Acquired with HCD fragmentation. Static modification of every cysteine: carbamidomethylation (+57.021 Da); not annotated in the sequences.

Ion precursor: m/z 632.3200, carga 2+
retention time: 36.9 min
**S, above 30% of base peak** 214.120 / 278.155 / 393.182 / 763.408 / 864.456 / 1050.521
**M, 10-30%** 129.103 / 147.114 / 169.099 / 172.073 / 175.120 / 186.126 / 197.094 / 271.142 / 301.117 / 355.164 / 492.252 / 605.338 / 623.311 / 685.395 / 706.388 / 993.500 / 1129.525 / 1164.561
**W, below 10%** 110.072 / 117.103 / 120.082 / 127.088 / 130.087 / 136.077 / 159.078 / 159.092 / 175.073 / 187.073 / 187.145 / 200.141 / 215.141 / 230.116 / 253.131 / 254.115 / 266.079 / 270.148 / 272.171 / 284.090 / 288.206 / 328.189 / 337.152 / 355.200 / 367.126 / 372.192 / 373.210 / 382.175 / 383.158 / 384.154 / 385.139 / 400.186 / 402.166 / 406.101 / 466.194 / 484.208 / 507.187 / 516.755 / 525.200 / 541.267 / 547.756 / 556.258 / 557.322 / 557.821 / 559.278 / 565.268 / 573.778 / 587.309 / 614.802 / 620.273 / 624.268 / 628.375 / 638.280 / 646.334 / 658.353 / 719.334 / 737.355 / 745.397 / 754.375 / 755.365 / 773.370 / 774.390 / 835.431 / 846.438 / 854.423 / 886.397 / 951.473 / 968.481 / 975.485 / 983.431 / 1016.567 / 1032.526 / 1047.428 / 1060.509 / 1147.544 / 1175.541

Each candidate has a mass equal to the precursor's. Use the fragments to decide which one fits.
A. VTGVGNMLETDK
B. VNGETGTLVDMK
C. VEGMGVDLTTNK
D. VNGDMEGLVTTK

Select B (VNGETGTLVDMK). The b and y ions that match come to 2 for A, 14 for B, 2 for C and 6 for D.

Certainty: almost certain
Explained peaks: y1-H2O+ (129.103); y1-NH3+ (130.087); y1+ (147.114); int TG (159.078); int NG (172.073); a2+ (186.126); int GE (187.073); int TL-CO (187.145); b2-NH3+ (197.094); b2+ (214.120); int TL (215.141); b3-H2O+ (253.131); b3-NH3+ (254.115); b3+ (271.142); y2+ (278.155); int NGE (301.117); int LVD (328.189); a4+ (372.192); int TGTL (373.210); b4-H2O+ (382.175); b4-NH3+ (383.158); y3+ (393.182); b4+ (400.186); int NGET (402.166); b5-NH3+ (484.208); y4+ (492.252); y10-H2O++ (516.755); y11-H2O++ (573.778); y5+ (605.338); precursor-H2O++ (623.311); y6+ (706.388); y7-H2O+ (745.397); b8-H2O+ (754.375); b8-NH3+ (755.365); y7+ (763.408); y8-H2O+ (846.438); y8+ (864.456); b10-H2O+ (968.481); y9-H2O+ (975.485); y9+ (993.500); y10+ (1050.521); y11-NH3+ (1147.544); y11+ (1164.561)